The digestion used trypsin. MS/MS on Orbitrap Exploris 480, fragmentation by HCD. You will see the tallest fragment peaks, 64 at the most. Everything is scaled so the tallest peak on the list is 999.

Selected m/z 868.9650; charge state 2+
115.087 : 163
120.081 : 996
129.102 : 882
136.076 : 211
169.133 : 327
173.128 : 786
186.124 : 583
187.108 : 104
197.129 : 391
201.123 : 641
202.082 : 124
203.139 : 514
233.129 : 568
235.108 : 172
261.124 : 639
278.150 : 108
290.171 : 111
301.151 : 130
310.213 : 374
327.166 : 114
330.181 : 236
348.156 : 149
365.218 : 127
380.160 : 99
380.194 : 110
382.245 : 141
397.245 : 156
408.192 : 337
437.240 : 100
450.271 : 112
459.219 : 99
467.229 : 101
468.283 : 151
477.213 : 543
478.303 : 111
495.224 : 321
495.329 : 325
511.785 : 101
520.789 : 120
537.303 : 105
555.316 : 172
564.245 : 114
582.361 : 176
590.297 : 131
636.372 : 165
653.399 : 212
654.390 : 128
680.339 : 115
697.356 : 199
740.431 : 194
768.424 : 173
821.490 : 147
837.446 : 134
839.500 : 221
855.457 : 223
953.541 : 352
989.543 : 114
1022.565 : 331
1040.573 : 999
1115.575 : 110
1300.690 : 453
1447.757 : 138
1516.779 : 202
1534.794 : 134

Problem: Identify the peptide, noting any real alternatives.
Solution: GKPVLSASVNSPYFSIA 99%

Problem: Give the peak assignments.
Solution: 203.139 [y2] | 290.171 [y3] | 437.240 [y4] | 697.356 [y6] | 186.124 [b2] | 382.245 [b4] | 495.329 [b5] | 582.361 [b6] | 653.399 [b7] | 740.431 [b8] | 839.500 [b9] | 953.541 [b10] | 1040.573 [b11] | 520.789 [b11 2+] | 1300.690 [b13] | 1447.757 [b14] | 1534.794 [b15] | 365.218 [b4-NH3] | 478.303 [b5-NH3] | 636.372 [b7-NH3] | 821.490 [b9-H2O] | 1022.565 [b11-H2O] | 511.785 [b11-H2O 2+] | 1516.779 [b15-H2O] | 169.133 [internal PV-CO] | 173.128 [internal LS-CO] | 187.108 [internal SV] | 197.129 [internal PV] | 201.123 [internal LS] | 202.082 [internal NS] | 233.129 [internal PY-CO] | 235.108 [internal FS] | 261.124 [internal PY] | 301.151 [internal SVN] | 310.213 [internal PVL] | 348.156 [internal SPY] | 397.245 [internal PVLS] | 408.192 [internal PYF] | 468.283 [internal PVLSA] | 495.224 [internal SPYF] | 555.316 [internal PVLSAS] | 120.081 [immonium F] | 136.076 [immonium Y]

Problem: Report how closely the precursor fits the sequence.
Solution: Theory gives m/z 868.9645; the error is then +0.6 ppm.

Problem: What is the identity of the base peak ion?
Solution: m/z 1040.573 is labelled b11, which refers to the first 11 residues (GKPVLSASVNS), charge 1+.